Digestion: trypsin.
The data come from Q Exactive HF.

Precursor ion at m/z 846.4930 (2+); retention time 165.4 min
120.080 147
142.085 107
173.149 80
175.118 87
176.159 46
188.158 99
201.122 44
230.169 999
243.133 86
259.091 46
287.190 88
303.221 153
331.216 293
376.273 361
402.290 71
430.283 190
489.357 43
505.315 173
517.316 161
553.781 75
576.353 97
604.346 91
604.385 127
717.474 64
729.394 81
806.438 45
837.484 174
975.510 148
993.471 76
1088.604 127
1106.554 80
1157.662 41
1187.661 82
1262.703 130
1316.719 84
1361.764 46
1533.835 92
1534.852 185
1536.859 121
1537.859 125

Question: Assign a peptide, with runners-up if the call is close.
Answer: (+229.16)-TVSSLEEIVEK(+229.16) 0.99

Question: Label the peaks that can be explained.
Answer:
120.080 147 n/a
142.085 107 n/a
173.149 80 n/a
175.118 87 n/a
176.159 46 n/a
188.158 99 n/a
201.122 44 internal-SL
230.169 999 intact tag
243.133 86 internal-LE
259.091 46 internal-EE
287.190 88 n/a
303.221 153 a1+
331.216 293 b1+
376.273 361 y1+
402.290 71 a2+
430.283 190 b2+
489.357 43 n/a
505.315 173 y2+
517.316 161 b3+
553.781 75 n/a
576.353 97 a4+
604.346 91 b4+
604.385 127 y3+
717.474 64 y4+
729.394 81 n/a
806.438 45 n/a
837.484 174 p-H2O++
975.510 148 b7+
993.471 76 n/a
1088.604 127 b8+
1106.554 80 n/a
1157.662 41 y8-H2O+
1187.661 82 b9+
1262.703 130 y9+
1316.719 84 b10+
1361.764 46 y10+
1533.835 92 n/a
1534.852 185 n/a
1536.859 121 n/a
1537.859 125 n/a

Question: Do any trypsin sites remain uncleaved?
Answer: Missed cleavages: none.